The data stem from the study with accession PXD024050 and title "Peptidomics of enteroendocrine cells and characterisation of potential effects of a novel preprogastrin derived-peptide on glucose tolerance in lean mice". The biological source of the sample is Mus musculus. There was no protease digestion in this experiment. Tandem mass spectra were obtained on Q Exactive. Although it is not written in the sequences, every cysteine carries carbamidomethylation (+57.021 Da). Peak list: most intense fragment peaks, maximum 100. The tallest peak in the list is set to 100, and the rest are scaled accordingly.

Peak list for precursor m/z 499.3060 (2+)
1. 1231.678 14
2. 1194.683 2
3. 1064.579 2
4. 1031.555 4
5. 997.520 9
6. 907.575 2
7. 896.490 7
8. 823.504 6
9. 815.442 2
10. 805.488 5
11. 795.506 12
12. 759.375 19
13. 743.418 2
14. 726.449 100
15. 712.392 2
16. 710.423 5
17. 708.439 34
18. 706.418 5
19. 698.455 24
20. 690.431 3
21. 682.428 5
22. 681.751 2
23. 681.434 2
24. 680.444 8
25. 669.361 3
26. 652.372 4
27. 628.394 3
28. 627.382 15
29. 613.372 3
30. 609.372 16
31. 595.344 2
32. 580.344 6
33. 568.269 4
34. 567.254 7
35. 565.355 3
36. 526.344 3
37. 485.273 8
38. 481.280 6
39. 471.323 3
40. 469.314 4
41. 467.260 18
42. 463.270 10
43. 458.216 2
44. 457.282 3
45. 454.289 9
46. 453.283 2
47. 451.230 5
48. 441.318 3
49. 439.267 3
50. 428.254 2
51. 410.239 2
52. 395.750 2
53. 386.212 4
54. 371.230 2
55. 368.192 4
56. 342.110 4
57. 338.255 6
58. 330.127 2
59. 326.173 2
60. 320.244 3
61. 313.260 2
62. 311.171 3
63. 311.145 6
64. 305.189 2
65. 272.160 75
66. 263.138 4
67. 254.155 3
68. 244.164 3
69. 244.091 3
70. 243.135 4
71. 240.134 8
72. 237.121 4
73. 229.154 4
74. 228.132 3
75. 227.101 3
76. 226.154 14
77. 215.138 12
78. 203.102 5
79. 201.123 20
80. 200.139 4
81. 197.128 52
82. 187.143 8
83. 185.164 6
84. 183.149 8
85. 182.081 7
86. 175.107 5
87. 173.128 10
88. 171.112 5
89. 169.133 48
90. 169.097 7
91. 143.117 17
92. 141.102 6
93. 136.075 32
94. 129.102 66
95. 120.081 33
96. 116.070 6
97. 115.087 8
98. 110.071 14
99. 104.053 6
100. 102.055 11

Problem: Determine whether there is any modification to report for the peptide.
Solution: None to report.

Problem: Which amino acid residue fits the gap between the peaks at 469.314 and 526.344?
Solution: Observed difference: 57.030. Matching residue: glycine (G). Residue mass: 57.021.

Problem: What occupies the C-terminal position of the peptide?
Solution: Glycine (G)

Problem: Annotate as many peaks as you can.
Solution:
* 175.11 = y2
* 272.16 = y3
* 371.23 = y4
* 469.31 = b5
* 526.34 = b6
* 627.38 = b7
* 726.45 = b8
* 823.50 = b9
* 226.15 = b5-H2O^2+
* 609.37 = b7-H2O
* 305.19 = b7-H2O^2+
* 708.44 = b8-H2O
* 805.49 = b9-H2O
* 453.28 = b10-NH3^2+
* 441.32 = a5
* 698.46 = a8
* 795.51 = a9
* 228.13 = int(IGG)

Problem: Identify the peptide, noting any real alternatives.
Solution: KIGGIGTVPVG (99%)

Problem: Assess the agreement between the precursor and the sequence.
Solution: Calculated m/z: 499.3057; error: +0.7 ppm.